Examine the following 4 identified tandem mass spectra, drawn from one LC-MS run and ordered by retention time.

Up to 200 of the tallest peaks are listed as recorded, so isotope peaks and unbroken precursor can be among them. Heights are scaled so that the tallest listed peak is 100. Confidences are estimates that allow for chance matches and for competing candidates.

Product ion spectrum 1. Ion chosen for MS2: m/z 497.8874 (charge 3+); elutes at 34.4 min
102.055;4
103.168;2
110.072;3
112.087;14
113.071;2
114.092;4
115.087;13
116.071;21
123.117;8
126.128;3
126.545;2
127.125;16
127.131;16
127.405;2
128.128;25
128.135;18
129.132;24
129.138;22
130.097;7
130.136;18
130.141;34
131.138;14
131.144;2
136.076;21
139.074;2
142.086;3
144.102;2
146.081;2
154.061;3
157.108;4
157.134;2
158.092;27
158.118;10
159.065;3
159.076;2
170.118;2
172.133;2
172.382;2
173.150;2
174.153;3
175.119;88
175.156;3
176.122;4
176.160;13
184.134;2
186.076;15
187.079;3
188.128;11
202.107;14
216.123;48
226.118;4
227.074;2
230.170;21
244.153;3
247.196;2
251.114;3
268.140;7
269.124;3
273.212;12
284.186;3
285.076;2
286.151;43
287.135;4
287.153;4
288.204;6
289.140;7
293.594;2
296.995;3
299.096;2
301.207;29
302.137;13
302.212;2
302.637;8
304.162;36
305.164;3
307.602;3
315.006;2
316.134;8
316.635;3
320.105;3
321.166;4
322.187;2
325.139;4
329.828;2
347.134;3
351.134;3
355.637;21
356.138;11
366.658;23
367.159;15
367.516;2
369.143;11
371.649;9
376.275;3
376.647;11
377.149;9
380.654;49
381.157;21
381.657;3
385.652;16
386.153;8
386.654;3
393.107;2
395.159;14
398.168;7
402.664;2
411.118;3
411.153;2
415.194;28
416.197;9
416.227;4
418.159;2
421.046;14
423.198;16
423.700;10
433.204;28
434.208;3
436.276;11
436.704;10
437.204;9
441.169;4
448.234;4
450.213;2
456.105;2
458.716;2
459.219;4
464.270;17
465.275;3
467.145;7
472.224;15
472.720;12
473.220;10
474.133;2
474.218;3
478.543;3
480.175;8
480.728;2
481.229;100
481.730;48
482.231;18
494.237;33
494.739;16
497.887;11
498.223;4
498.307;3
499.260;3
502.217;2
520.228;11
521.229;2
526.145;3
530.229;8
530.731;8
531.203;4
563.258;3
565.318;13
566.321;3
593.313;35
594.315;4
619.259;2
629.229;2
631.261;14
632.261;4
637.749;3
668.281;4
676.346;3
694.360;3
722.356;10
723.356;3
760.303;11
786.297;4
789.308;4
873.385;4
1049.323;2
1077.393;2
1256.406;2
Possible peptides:
#1 [TMT6plex]-AYEEIADEER + a calcium ion in place of two protons (+37.947 Da) (site open) (0.90)
Protein's organism: Mus musculus
Observed mass: 1490.640 Da
Identified fragments:
102.055 → Imm-E
112.087 → Imm-R-NH3
126.128 → reporter ion
127.125 → reporter ion
127.131 → reporter ion
128.128 → reporter ion
128.135 → reporter ion
129.132 → reporter ion
129.138 → reporter ion
130.136 → reporter ion
130.141 → reporter ion
131.138 → reporter ion
131.144 → reporter ion
136.076 → Imm-Y
157.108 → y1-H2O
158.092 → y1-NH3
175.119 → y1
176.122 → y1 isotope
230.170 → intact tag
273.212 → a1
286.151 → y2-H2O
287.135 → y2-NH3
287.153 → y2-H2O isotope
301.207 → b1
302.212 → b1 isotope
304.162 → y2
305.164 → y2 isotope
415.194 → y3-H2O
416.197 → y3-H2O isotope
433.204 → y3
434.208 → y3 isotope
436.276 → a2
464.270 → b2
465.275 → b2 isotope
497.887 → prec(3+)
498.223 → prec(3+) isotope
531.203 → y4-NH3
631.261 → b3
632.261 → b3 isotope
760.303 → b4
873.385 → b5

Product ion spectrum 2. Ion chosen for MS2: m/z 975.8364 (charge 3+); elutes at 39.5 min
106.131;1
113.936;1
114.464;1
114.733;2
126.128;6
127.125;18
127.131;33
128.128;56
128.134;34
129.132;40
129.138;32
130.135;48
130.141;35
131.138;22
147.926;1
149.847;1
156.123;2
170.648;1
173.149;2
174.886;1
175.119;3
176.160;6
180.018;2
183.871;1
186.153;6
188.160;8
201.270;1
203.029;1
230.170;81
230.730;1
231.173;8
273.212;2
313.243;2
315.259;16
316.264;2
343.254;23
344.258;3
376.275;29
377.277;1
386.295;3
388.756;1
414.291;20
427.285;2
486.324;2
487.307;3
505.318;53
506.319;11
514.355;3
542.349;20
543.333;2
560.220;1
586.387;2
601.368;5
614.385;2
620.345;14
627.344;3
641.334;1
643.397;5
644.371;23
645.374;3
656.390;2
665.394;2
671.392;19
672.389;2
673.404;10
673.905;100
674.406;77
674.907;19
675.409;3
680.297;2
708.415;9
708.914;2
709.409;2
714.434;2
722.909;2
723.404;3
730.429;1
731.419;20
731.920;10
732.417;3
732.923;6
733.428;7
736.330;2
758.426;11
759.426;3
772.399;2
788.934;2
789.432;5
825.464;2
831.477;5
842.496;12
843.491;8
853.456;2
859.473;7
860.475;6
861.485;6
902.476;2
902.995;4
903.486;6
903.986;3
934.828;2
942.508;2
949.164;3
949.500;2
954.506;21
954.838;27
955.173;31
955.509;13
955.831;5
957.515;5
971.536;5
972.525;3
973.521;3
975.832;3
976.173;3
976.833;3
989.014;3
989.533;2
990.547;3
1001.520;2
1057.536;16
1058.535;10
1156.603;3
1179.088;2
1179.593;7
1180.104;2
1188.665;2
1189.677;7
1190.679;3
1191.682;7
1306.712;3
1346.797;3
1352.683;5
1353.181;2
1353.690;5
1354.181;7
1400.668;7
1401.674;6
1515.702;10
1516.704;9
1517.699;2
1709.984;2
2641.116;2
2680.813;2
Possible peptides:
#1 [TMT6plex]-LAQESTM[Oxidation]DVEN[Deamidated]DK[TMT6plex]QQLDEK[TMT6plex] (0.99)
Matched intensity: 81%
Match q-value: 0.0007
Protein's organism: Mus musculus
Observed mass: 2924.487 Da
Identified fragments:
126.128 → reporter ion
127.125 → reporter ion
127.131 → reporter ion
128.128 → reporter ion
128.134 → reporter ion
129.132 → reporter ion
129.138 → reporter ion
130.135 → reporter ion
130.141 → reporter ion
131.138 → reporter ion
230.170 → intact tag
231.173 → intact tag isotope
315.259 → a1
316.264 → a1 isotope
343.254 → b1
344.258 → b1 isotope
376.275 → y1
377.277 → y1 isotope
386.295 → a2
414.291 → b2
486.324 → K[TMT6plex]Q internal
487.307 → y2-H2O
505.318 → y2
506.319 → y2 isotope
514.355 → a3
542.349 → b3
614.385 → K[TMT6plex]QQ internal
620.345 → y3
643.397 → a4
665.394 → y7-NH3(2+)
671.392 → b4
672.389 → b4 isotope
673.905 → y7(2+)
674.406 → y7(2+) isotope
674.907 → y7(2+) 2nd isotope
675.409 → y7(2+) 3rd isotope
722.909 → y8-NH3(2+)
723.404 → y8-NH3(2+) isotope
730.429 → a5
731.419 → y8(2+)
731.920 → y8(2+) isotope
732.417 → y8(2+) 2nd isotope
733.428 → y4
758.426 → b5
759.426 → b5 isotope
788.934 → y9(2+)
831.477 → a6
853.456 → y10(2+)
859.473 → b6
860.475 → b6 isotope
861.485 → y5
902.995 → y11(2+)
942.508 → b7-CH4SO
954.506 → prec-CH4SO(3+)
954.838 → prec-CH4SO(3+) isotope
955.173 → prec-CH4SO(3+) 2nd isotope
955.509 → prec-CH4SO(3+) 3rd isotope
971.536 → y6-H2O
972.525 → y6-NH3
973.521 → y6-NH3 isotope
975.832 → prec(3+)
976.173 → prec(3+) isotope
1057.536 → b8-CH4SO
1058.535 → b8-CH4SO isotope
1156.603 → b9-CH4SO
1346.797 → y7
1400.668 → b11-CH4SO
1401.674 → b11-CH4SO isotope
1515.702 → b12-CH4SO
1516.704 → b12-CH4SO isotope
1517.699 → b12-CH4SO 2nd isotope

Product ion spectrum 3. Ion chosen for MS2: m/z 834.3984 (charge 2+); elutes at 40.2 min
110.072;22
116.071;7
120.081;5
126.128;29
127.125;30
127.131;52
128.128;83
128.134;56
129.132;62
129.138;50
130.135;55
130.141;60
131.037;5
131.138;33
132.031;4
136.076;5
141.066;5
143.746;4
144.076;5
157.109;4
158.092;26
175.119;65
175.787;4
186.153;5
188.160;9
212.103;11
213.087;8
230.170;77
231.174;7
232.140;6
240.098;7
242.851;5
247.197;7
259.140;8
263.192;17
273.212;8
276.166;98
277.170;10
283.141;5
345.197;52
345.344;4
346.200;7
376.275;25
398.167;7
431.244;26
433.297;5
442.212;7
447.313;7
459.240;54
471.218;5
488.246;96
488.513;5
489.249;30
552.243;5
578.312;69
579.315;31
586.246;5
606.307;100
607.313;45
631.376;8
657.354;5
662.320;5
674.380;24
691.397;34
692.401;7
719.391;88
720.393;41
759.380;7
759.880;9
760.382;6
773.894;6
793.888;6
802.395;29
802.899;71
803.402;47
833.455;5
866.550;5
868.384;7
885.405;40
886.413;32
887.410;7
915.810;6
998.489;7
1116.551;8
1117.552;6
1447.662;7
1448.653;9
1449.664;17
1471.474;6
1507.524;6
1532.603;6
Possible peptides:
#1 [TMT6plex]-N[Deamidated]NFLPNADM[Oxidation]ETR (0.98)
Matched intensity: 78%
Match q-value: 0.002
Protein's organism: Mus musculus
Observed mass: 1666.782 Da
Identified fragments:
120.081 → Imm-F
126.128 → reporter ion
127.125 → reporter ion
127.131 → reporter ion
128.128 → reporter ion
128.134 → reporter ion
129.132 → reporter ion
129.138 → reporter ion
130.135 → reporter ion
130.141 → reporter ion
131.138 → reporter ion
157.109 → y1-H2O
158.092 → y1-NH3
175.119 → y1
212.103 → PN internal
230.170 → intact tag
231.174 → intact tag isotope
259.140 → y2-NH3
276.166 → y2
277.170 → y2 isotope
283.141 → PNA internal
345.197 → b1
346.200 → b1 isotope
398.167 → PNAD internal
431.244 → a2
442.212 → b2-NH3
459.240 → b2
488.246 → y4-CH4SO
489.249 → y4-CH4SO isotope
552.243 → y4
578.312 → a3
579.315 → a3 isotope
606.307 → b3
607.313 → b3 isotope
691.397 → a4
692.401 → a4 isotope
719.391 → b4
720.393 → b4 isotope
802.395 → prec-CH4SO(2+)
885.405 → y8-CH4SO
886.413 → y8-CH4SO isotope
887.410 → y8-CH4SO 2nd isotope
998.489 → y9-CH4SO
1116.551 → b8
1117.552 → b8 isotope

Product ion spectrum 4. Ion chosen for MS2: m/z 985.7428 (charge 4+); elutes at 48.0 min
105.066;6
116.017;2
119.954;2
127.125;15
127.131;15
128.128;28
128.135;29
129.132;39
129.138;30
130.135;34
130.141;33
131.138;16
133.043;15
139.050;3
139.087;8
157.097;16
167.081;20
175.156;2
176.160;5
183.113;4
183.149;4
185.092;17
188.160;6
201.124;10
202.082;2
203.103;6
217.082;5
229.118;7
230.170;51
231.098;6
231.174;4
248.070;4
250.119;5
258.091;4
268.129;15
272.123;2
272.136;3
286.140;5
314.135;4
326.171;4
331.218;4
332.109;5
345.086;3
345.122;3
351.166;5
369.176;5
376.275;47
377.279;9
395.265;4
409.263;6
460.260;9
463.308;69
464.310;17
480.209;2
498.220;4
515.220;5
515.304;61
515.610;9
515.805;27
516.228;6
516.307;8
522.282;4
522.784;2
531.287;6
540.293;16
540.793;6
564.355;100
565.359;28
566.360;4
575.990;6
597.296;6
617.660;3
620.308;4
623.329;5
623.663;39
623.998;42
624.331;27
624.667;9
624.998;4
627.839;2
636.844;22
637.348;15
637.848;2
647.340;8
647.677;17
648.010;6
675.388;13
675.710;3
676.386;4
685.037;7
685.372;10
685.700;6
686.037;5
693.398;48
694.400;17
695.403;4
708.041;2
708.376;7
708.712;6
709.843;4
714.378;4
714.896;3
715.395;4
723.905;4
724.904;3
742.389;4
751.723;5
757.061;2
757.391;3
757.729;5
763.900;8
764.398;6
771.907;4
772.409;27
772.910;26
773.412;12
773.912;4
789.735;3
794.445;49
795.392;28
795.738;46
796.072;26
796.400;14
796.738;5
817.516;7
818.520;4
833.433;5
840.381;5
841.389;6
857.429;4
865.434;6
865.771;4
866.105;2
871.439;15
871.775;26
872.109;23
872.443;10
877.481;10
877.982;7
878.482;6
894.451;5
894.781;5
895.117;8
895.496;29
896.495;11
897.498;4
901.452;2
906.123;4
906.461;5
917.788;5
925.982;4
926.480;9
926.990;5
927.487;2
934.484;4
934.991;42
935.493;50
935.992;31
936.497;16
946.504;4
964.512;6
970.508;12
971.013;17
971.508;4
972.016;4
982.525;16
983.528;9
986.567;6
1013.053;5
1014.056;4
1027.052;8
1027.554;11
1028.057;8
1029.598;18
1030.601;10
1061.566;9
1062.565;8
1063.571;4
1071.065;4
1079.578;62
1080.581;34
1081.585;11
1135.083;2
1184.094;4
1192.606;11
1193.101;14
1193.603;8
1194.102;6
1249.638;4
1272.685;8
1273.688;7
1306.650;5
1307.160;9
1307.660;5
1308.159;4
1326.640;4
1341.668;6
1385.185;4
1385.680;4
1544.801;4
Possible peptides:
#1 [TMT6plex]-TEK[TMT6plex]PDQDRDPIDALSEDLDSC[Carbamidomethyl]PSTTETSK[TMT6plex] with an M+2 precursor (0.99)
Matched intensity: 83%
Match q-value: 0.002
Protein's organism: Mus musculus
Observed mass: 3938.942 Da (M+2 peak)
Identified fragments:
127.125 → reporter ion
127.131 → reporter ion
128.128 → reporter ion
128.135 → reporter ion
129.132 → reporter ion
129.138 → reporter ion
130.135 → reporter ion
130.141 → reporter ion
131.138 → reporter ion
133.043 → Imm-C(cam)
157.097 → PS-CO internal
167.081 → PS-H2O internal
183.113 → LS-H2O internal
185.092 → PS internal
201.124 → LS internal
203.103 → TT internal
217.082 → SE internal
229.118 → ID internal
230.170 → intact tag
231.098 → TE internal
231.174 → intact tag isotope
248.070 → SC[Carbamidomethyl] internal
258.091 → C[Carbamidomethyl]P internal
268.129 → PST-H2O internal
272.136 → DR internal
286.140 → PST internal
326.171 → DPI internal
331.218 → b1
332.109 → SED internal
345.122 → SC[Carbamidomethyl]P internal
376.275 → y1
377.279 → y1 isotope
409.263 → b3(2+)
460.260 → b2
463.308 → y2
464.310 → y2 isotope
515.220 → DQDR internal
515.304 → b5(2+)
515.805 → b5(2+) isotope
516.228 → PSTTE internal
516.307 → b5(2+) 2nd isotope
531.287 → y8-H2O(2+)
540.293 → y8(2+)
540.793 → y8(2+) isotope
564.355 → y3
565.359 → y3 isotope
566.360 → y3 2nd isotope
620.308 → y9(2+)
623.663 → b12(3+)
623.998 → b12(3+) isotope
624.331 → b12(3+) 2nd isotope
624.667 → b12(3+) 3rd isotope
627.839 → b7-H2O(2+)
636.844 → b7(2+)
637.348 → b7(2+) isotope
637.848 → b7(2+) 2nd isotope
647.340 → b13(3+)
647.677 → b13(3+) isotope
648.010 → b13(3+) 2nd isotope
675.388 → y4-H2O
676.386 → y4-H2O isotope
685.037 → b14(3+)
685.372 → b14(3+) isotope
685.700 → b14(3+) 2nd isotope
686.037 → b14(3+) 3rd isotope
693.398 → y4
694.400 → y4 isotope
695.403 → y4 2nd isotope
714.896 → b8(2+)
715.395 → b8(2+) isotope
757.061 → b16(3+)
757.391 → b16(3+) isotope
757.729 → b16(3+) 2nd isotope
763.900 → b9-NH3(2+)
764.398 → b9-NH3(2+) isotope
772.409 → b9(2+)
772.910 → b9(2+) isotope
773.412 → b9(2+) 2nd isotope
773.912 → b9(2+) 3rd isotope
794.445 → y5
817.516 → b3
818.520 → b3 isotope
871.439 → b19(3+)
871.775 → b19(3+) isotope
872.109 → b19(3+) 2nd isotope
872.443 → b19(3+) 3rd isotope
877.481 → b11(2+)
877.982 → b11(2+) isotope
878.482 → b11(2+) 2nd isotope
895.496 → y6
896.495 → y6 isotope
897.498 → y6 2nd isotope
925.982 → b12-H2O(2+)
926.480 → b12-NH3(2+)
934.991 → b12(2+)
935.493 → b12(2+) isotope
935.992 → b12(2+) 2nd isotope
936.497 → b12(2+) 3rd isotope
964.512 → y7-H2O
970.508 → b13(2+)
971.013 → b13(2+) isotope
971.508 → b13(2+) 2nd isotope
972.016 → b13(2+) 3rd isotope
982.525 → y7
983.528 → y7 isotope
1027.052 → b14(2+)
1027.554 → b14(2+) isotope
1028.057 → b14(2+) 2nd isotope
1029.598 → b5
1030.601 → b5 isotope
1061.566 → y8-H2O
1062.565 → y8-H2O isotope
1063.571 → y8-H2O 2nd isotope
1079.578 → y8
1080.581 → y8 isotope
1081.585 → y8 2nd isotope
1135.083 → b16(2+)
1184.094 → b17-NH3(2+)
1192.606 → b17(2+)
1193.101 → b17(2+) isotope
1193.603 → b17(2+) 2nd isotope
1194.102 → b17(2+) 3rd isotope
1272.685 → b7
1273.688 → b7 isotope
1306.650 → b19(2+)
1307.160 → b19(2+) isotope
1307.660 → b19(2+) 2nd isotope
1308.159 → b19(2+) 3rd isotope
1326.640 → y10
1341.668 → b20-NH3(2+)

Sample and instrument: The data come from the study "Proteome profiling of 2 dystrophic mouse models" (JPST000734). The sample under study is from Mus musculus. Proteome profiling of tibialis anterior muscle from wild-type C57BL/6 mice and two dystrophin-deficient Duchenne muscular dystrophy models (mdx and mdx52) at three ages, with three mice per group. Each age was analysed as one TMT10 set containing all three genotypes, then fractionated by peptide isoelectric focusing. The proteins had been digested by trypsin. The instrument in this experiment was Q Exactive; ions were fragmented by HCD.